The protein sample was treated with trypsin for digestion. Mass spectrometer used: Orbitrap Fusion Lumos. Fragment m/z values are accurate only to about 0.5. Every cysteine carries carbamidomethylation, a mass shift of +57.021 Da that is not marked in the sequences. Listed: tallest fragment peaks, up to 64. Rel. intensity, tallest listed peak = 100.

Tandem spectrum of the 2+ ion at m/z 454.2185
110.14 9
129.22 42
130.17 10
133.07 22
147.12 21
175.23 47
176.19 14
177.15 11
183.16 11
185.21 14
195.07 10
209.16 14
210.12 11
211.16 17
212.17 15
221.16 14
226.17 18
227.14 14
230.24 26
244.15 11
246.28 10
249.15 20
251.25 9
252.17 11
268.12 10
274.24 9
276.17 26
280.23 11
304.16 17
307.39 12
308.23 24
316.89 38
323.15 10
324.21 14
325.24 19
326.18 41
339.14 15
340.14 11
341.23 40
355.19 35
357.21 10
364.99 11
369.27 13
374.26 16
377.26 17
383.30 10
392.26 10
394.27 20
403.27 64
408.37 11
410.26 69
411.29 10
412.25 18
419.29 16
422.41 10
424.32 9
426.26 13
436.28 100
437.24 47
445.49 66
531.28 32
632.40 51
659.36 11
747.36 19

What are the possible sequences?
CDTKVER, probability 99%

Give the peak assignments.
a1 at 133.07, y1 at 175.23, b2 at 276.17, y2 at 304.16, y5^2 at 316.89, b3 at 377.26, y3 at 403.27, p-H2O^2 at 445.49, y4 at 531.28, y5 at 632.40, y6 at 747.36